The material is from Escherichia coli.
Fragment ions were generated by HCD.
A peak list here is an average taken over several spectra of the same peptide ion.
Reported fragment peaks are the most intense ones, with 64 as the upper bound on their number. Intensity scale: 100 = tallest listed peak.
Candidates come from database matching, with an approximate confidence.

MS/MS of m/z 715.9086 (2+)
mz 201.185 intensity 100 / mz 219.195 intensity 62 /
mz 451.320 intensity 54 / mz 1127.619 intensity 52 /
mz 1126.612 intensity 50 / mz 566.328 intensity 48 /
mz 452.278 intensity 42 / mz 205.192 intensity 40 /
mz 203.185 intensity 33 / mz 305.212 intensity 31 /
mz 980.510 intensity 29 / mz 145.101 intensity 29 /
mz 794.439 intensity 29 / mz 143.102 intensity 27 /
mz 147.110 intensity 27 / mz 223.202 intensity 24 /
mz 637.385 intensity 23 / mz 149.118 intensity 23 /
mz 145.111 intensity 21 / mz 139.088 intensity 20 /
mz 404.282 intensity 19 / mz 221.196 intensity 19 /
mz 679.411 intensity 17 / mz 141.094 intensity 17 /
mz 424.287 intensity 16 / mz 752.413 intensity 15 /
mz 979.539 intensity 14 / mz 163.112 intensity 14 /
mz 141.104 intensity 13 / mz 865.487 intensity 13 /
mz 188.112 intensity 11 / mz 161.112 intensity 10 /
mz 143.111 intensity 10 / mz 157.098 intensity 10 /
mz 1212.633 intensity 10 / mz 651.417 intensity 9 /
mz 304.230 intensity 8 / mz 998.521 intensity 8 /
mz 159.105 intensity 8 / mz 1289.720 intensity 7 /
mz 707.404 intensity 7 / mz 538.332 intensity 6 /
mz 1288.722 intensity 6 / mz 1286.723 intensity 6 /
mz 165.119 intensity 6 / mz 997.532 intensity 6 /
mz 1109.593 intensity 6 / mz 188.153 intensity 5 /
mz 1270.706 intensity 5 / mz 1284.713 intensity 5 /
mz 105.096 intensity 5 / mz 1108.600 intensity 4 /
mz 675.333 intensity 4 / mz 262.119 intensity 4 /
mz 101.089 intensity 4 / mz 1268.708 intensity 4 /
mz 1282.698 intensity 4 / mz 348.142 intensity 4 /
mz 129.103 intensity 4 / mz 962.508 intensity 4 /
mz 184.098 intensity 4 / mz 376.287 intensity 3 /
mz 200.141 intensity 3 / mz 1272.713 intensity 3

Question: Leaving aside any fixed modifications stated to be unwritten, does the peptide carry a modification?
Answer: Yes, list an iTRAQ 8-plex tag on the N-terminus and an iTRAQ 8-plex tag on K7.

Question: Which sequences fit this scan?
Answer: [iTRAQ8plex]-FNIDADK[iTRAQ8plex]
Confidence: 0.99

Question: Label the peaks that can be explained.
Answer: 451.320 y1, 566.328 b2, 452.278 b1, 305.212 whole tag, 980.510 b6, 794.439 b4, 637.385 y3, 679.411 b3, 424.287 a1, 752.413 y4, 979.539 y6, 651.417 a3, 707.404 p-NH3²⁺, 538.332 a2

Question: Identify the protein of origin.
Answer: Pyruvate dehydrogenase E1 component (aceE, P0AFG8), residues 875 to 881.

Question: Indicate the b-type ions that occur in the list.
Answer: b1, b2, b3, b4 and b6.

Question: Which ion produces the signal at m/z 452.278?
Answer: The identity of the m/z 452.278 peak is b1: the first residue (F), charge 1+.

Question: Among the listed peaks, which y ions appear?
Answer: y1, y3, y4 and y6.